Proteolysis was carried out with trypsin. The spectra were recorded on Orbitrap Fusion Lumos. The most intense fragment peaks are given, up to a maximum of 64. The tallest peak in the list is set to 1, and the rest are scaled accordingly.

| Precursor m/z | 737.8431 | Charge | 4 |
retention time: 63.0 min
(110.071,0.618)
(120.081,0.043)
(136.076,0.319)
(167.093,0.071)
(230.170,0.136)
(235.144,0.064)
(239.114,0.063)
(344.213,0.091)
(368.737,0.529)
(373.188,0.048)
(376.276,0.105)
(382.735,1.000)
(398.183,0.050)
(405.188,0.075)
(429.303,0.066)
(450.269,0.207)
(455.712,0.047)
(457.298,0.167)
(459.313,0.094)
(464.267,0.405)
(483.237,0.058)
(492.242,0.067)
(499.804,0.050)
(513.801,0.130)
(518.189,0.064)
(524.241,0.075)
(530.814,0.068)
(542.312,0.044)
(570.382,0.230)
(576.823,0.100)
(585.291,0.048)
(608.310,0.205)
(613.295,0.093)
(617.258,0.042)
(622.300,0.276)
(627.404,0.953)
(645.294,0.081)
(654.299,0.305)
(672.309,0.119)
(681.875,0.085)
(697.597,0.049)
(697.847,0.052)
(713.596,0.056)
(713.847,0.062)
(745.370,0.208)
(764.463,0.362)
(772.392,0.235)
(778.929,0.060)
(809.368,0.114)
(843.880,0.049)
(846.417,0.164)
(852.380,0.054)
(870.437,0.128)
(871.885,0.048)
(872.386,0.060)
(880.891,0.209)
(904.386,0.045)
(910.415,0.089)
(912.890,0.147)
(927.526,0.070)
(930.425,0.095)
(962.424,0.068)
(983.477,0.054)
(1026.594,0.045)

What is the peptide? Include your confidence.
[+229.1629]-NILGHYVGS[+79.9663]FEDPYHTHC[+45.9877]M[+15.9949]K[+229.1629]
Assignment confidence: high

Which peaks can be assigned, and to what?
- 376.276: y1
- 672.309: y3
- 809.368: y4
- 405.188: y4^2+
- 910.415: y5
- 455.712: y5^2+
- 524.241: y6^2+
- 654.299: y8^2+
- 344.213: b1
- 457.298: b2
- 570.382: b3
- 627.404: b4
- 764.463: b5
- 382.735: b5^2+
- 927.526: b6
- 464.267: b6^2+
- 1026.594: b7
- 513.801: b7^2+
- 542.312: b8^2+
- 459.313: y2-CH4SO
- 608.310: y3-CH4SO
- 745.370: y4-CH4SO
- 373.188: y4-CH4SO^2+
- 846.417: y5-CH4SO
- 983.477: y6-CH4SO
- 492.242: y6-CH4SO^2+
- 622.300: y8-CH4SO^2+
- 645.294: y8-H2O^2+
- 912.890: y13-H3PO4^2+
- 962.424: y14-H3PO4^2+
- 576.823: b9-H3PO4^2+
- 772.392: b12-H3PO4^2+
- 429.303: a2
- 239.114: int HT
- 398.183: int PYH
- 110.071: immonium H
- 120.081: immonium F
- 136.076: immonium Y
- 230.170: cleaved tag